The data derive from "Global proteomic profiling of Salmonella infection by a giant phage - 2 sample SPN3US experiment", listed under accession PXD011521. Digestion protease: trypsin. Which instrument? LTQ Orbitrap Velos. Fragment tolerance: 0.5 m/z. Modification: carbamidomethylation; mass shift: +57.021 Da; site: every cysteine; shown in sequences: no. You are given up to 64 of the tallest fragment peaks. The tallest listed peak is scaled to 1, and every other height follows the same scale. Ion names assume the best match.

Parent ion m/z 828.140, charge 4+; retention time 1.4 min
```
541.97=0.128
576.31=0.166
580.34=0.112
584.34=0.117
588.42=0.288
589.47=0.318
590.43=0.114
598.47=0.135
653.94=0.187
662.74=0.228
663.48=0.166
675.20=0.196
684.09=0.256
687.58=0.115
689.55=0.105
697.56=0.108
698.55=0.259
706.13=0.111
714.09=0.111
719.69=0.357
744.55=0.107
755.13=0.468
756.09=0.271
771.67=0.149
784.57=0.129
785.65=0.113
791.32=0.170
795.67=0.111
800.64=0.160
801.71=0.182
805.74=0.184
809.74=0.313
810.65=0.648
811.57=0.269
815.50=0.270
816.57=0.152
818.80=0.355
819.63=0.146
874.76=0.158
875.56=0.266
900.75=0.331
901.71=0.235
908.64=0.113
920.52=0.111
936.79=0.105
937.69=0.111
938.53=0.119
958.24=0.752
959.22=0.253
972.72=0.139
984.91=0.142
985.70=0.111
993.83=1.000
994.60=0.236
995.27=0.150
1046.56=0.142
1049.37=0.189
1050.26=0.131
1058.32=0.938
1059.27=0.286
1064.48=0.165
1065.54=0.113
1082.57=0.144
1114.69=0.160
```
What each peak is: 541.97: b11++, 588.42: y5, 598.47: b12++, 687.58: y6, 698.55: b14++, 719.69: y13++, 755.13: y14++, 800.64: y7, 818.80: y15++, 900.75: y16++, 938.53: b9, 958.24: y17++, 972.72: b19++, 993.83: y18++, 995.27: b10, 1058.32: y19++, 1082.57: b11, 1114.69: y20++
Candidates, best first:
1. ELGEHN(+0.98)GAEGSLEADYQAASDHLNLVQTALR	very likely, 85%
2. something unlisted	long shot, 15%
Chemical formula: C139H217N41O53; Monoisotopic mass: 3308.5545 Da; Share of listed intensity explained: 42%; Bond coverage: 14 of 30; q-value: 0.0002; Measured neutral mass: 3308.531 Da